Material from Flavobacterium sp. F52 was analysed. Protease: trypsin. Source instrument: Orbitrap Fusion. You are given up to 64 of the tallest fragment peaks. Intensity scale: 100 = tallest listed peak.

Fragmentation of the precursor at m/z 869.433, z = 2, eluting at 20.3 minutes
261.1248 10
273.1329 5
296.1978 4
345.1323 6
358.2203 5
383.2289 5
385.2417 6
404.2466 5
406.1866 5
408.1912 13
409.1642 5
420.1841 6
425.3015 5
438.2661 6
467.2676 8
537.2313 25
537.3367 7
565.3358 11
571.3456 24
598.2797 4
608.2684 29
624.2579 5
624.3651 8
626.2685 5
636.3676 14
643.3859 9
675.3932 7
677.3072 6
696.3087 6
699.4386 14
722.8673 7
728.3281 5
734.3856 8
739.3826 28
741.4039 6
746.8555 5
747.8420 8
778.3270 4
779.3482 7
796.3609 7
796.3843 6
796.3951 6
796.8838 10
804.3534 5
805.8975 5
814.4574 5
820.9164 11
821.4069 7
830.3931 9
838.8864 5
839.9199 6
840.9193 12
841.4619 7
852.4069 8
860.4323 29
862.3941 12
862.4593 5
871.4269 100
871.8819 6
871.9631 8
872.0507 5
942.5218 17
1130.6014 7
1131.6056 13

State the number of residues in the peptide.
16 residues in total.

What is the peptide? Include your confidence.
- PYFEASTGADKPVEVK [secure, 99%]

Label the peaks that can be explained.
571.3456 -> y5, 699.4386 -> y6, 814.4574 -> y7, 942.5218 -> y9, 1130.6014 -> y11, 739.3826 -> y14++, 820.9164 -> y15++, 261.1248 -> b2, 408.1912 -> b3, 537.2313 -> b4, 608.2684 -> b5, 796.3609 -> b7, 746.8555 -> b14++, 796.3843 -> b15++, 778.3270 -> b7-H2O, 860.4323 -> precursor-H2O++, 796.8838 -> b15++ isotope

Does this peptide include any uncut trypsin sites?
No missed sites.